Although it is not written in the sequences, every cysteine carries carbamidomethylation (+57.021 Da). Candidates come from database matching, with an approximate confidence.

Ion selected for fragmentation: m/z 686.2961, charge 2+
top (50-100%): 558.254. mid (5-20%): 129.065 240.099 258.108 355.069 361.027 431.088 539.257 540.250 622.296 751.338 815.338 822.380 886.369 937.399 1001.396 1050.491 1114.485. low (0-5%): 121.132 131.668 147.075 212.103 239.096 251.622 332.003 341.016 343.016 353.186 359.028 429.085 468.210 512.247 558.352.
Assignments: 539.257 (y_4) | 815.338 (y_6 +EM(+15.99)) | 886.369 (y_7 +A) | 1001.396 (y_8 +D) | 1114.485 (y_9 +L) | 258.108 (b_2 +EQ) | 622.296 (y_5-CH4SO) | 751.338 (y_6-CH4SO) | 822.380 (y_7-CH4SO) | 937.399 (y_8-CH4SO) | 1050.491 (y_9-CH4SO) | 240.099 (b_2-H2O) | 353.186 (b_3-H2O) | 468.210 (b_4-H2O)
Best match: EQLDAEM(+15.99)YNSR, 99%
Modifications: oxidation on M7
Molecular formula: C55H86N16O23S
Calculated monoisotopic mass: 1370.5772 Da
Precursor mass error: +0.3 ppm
Cleavages seen: 5 of 10
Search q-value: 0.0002
From protein: Uncharacterized protein LOC113502713 (LOC113502713, A0A7E5WJ53)
Protein positions: 258-268
Neutral mass: 1370.578 Da
Stretches of unproven order: E1-Q2, E6-M7, Y8-R11

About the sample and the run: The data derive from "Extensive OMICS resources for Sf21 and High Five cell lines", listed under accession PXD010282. Species in the dataset: Spodoptera frugiperda and Trichoplusia ni. Recorded for this sample: strain: High Five; material: cells; extract: tryptic peptides, high pH reversed-phase prefractionated; method: MaxQuant Andromeda peak list, HCD FTMS. The digestion used trypsin. Processing: isotope clusters collapsed and converted to charge 1; other peaks left as measured.